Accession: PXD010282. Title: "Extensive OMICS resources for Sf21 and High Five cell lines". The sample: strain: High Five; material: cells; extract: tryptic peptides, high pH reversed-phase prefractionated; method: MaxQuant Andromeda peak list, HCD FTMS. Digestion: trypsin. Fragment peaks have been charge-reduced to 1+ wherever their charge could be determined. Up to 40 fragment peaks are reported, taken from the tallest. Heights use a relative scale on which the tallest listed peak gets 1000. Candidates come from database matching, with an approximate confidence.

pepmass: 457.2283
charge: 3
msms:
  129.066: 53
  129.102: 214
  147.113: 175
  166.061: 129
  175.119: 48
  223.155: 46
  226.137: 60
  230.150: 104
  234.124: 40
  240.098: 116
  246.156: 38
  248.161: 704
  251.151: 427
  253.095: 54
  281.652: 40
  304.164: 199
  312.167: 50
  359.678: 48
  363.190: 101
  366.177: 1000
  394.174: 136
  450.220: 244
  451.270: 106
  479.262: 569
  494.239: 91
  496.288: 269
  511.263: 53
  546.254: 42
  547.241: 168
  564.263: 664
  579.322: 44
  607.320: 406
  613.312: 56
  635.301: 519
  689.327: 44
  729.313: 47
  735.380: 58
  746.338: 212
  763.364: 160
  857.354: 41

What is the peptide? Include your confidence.
IHDIQQANSDTK
ID confidence: 99%
Close rivals: none in contention

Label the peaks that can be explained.
147.113,y1
248.161,y2
363.190,y3
450.220,y4
564.263,y5
635.301,y6
763.364,y7
251.151,b2
366.177,b3
479.262,b4
607.320,b5
304.164,b5^2
735.380,b6
129.102,y1-18
230.150,y2-18
546.254,y5-18
547.241,y5-17
746.338,y7-17
494.239,y9-17^2
359.678,b6-17^2
223.155,a2
451.270,a4
579.322,a5
253.095,internal HD

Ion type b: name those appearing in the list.
b2, b3, b4, b5 and b6.

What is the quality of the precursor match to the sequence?
That is an error of -0.2 ppm, since the calculated m/z is 457.2284.